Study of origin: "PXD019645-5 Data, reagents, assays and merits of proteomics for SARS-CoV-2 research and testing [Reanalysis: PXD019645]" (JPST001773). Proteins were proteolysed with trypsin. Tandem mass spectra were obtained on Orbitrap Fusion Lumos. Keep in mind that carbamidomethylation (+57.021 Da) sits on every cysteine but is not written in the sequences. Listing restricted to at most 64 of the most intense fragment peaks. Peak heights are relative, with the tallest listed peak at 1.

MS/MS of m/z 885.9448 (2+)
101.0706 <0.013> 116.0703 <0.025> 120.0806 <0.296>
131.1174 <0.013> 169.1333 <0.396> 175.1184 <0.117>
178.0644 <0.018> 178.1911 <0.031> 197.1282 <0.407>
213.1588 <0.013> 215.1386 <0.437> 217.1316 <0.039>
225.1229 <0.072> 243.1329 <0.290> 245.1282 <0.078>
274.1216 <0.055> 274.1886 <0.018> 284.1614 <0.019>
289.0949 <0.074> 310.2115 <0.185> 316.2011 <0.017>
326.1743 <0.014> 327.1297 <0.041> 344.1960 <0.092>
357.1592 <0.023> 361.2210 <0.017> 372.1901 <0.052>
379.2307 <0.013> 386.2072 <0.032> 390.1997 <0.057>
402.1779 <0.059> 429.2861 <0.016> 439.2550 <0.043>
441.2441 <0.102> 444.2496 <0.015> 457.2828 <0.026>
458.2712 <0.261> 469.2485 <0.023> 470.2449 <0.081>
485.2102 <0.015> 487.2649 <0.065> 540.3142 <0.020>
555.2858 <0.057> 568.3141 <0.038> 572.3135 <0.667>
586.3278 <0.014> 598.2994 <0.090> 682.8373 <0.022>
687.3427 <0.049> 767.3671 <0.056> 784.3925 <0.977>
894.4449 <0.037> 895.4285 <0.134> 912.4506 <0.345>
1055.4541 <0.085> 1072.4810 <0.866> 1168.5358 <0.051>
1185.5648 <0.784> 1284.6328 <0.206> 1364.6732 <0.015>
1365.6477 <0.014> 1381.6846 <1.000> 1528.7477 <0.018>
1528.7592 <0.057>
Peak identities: 175.1184 is y1, 274.1886 is y2, 361.2210 is y3, 458.2712 is y4, 572.3135 is y5, 687.3427 is y6, 784.3925 is y7, 912.4506 is y8, 1072.4810 is y9, 1185.5648 is y10, 1284.6328 is y11, 1381.6846 is y12, 1528.7592 is y13, 243.1329 is b2, 390.1997 is b3, 586.3278 is b5, 344.1960 is y3-NH3, 441.2441 is y4-NH3, 555.2858 is y5-NH3, 767.3671 is y7-NH3, 894.4449 is y8-H2O, 895.4285 is y8-NH3, 1055.4541 is y9-NH3, 1168.5358 is y10-NH3, 682.8373 is y12-NH3++, 225.1229 is b2-H2O, 372.1901 is b3-H2O, 568.3141 is b5-H2O, 215.1386 is a2, 169.1333 is internal PV-CO, 197.1282 is internal PV, 213.1588 is internal VL, 217.1316 is internal FP-CO, 245.1282 is internal FP, 274.1216 is internal LC, 284.1614 is internal PSV, 289.0949 is internal CQ, 310.2115 is internal PVL, 327.1297 is internal PDN, 402.1779 is internal LCQ, 457.2828 is internal LFPV, 470.2449 is internal PVLC, 598.2994 is internal PVLCQ, 101.0706 is immonium Q, 120.0806 is immonium F
Plausible peptides:
1) ELFPVLCQPDNPSVR - firm, 99%
Calculated monoisotopic mass: 1769.8771 Da | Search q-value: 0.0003 | Residues whose order the peaks leave open: E1-L2